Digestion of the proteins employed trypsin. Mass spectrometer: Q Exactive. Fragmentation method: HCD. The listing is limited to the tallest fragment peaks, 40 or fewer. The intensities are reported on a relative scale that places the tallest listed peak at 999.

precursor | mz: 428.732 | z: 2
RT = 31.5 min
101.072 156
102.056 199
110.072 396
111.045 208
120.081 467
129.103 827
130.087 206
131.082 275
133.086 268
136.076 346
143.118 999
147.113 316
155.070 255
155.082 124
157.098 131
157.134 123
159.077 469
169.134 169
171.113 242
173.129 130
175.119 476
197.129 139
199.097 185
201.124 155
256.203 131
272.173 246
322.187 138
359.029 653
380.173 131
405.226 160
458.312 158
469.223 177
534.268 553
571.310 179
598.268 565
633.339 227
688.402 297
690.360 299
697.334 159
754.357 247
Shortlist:
- VAADDPLR (prob. 0.45)
- something unlisted (prob. 0.55)
Peak identities: 143.118: a2, 171.113: b2, 175.119: y1